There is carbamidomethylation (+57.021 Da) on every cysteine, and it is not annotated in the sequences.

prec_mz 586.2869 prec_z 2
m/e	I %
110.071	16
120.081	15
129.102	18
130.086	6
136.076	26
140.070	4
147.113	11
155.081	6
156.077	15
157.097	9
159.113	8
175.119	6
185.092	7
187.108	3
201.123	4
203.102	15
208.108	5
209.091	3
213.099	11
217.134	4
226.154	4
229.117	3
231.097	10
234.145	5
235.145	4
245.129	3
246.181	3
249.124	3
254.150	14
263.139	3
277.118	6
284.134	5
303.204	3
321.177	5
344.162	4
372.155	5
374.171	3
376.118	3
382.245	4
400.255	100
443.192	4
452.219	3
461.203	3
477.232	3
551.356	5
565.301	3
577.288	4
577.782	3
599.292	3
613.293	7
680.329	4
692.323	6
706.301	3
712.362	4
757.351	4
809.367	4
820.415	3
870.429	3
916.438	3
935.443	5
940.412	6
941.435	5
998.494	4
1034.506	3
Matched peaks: immonium H = 110.071, immonium Y = 136.076, y1 = 156.077, b2-H2O = 208.108, b2-NH3 = 209.091, y2 = 213.099, y3 = 284.134, b3-NH3 = 372.155, b4-NH3 = 443.192, precursor-H2O++ = 577.288, precursor-NH3++ = 577.782, y6 = 613.293, y7 = 712.362, b7-H2O = 757.351, b8-H2O = 870.429, b10-H2O = 998.494
Proposed sequence: QPYAVSELAGH
Confidence: firm, 99%
Modifications: none; Elemental formula: C52H78N14O17; Monoisotopic mass: 1170.5669 Da; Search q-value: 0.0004; Source protein: Large ribosomal subunit protein uL4 (Rpl4, Q9D8E6); Organism: Mus musculus; Termini: one end was not made by the enzyme

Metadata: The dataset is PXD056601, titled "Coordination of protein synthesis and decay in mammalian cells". Sample: Mus musculus. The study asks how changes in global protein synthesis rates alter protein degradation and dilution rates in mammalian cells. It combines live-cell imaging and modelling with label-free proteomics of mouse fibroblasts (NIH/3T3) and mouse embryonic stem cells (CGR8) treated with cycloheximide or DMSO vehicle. Digested with trypsin. Mass spectrometer: Orbitrap Exploris 480. Fragmentation method: HCD.